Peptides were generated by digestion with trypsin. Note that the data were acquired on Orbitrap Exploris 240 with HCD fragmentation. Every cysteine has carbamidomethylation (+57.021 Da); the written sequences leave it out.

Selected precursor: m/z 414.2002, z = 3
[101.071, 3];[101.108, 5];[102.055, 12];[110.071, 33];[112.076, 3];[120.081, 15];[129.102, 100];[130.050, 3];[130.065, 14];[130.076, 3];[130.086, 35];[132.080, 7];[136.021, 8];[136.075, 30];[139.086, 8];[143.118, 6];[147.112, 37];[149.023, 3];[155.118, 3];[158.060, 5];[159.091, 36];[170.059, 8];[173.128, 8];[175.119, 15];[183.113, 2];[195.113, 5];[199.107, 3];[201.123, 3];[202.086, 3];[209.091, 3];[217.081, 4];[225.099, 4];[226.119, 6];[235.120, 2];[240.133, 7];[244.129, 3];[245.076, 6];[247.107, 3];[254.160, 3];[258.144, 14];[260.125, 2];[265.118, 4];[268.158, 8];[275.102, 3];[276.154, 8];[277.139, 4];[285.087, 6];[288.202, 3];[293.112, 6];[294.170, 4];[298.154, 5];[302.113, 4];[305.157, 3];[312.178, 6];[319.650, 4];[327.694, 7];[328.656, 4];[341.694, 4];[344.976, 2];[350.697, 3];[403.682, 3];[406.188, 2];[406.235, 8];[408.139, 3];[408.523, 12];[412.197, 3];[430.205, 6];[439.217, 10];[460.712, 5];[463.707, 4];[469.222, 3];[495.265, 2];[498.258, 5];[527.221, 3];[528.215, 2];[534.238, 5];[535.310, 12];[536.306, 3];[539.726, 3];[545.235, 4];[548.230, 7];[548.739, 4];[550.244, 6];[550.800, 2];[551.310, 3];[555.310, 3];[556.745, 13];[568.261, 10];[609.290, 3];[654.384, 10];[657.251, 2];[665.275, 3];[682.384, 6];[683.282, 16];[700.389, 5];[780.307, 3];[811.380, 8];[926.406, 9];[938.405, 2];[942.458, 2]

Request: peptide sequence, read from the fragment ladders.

The precursor ion at m/z 414.2002 carries charge 3+, so its neutral mass is 1239.579 Da.

y fragments, read from the C-terminus, starting with one water and one proton (19.018):
y1 147.112: +128.094 = K
y2 276.154: +129.042 = E
y3 439.217: +163.063 = Y
y4 568.261: +129.044 = E
y5 683.282: +115.021 = D
y6 811.380: +128.098 = K
y7 926.406: +115.026 = D
From the last y ion to the whole peptide (MH+): 314.18 = maybe K + W; order not shown

Partial sequence: [gap 314.18]DKDEYEK.

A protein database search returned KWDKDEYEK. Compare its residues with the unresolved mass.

KW weighs 314.174, for the gap of 314.18.
Peptide mass: 1239.577 Da (calculated).

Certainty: 99%
Assigned peaks: {"101.108": "a1", "102.055": "immonium E", "129.102": "y1-H2O", "130.086": "y1-NH3", "136.075": "immonium Y", "147.112": "y1", "159.091": "immonium W", "258.144": "y2-H2O", "276.154": "y2", "298.154": "b2-NH3", "328.656": "b5-NH3++", "406.188": "y6++", "408.139": "int DEY", "408.523": "prec-NH3+++", "412.197": "b3-H2O", "430.205": "b3", "439.217": "y3", "463.707": "y7++", "545.235": "int WDKD", "548.230": "y8-NH3++", "550.244": "y4-H2O", "556.745": "y8++", "568.261": "y4", "665.275": "y5-H2O", "683.282": "y5", "811.380": "y6", "926.406": "y7"}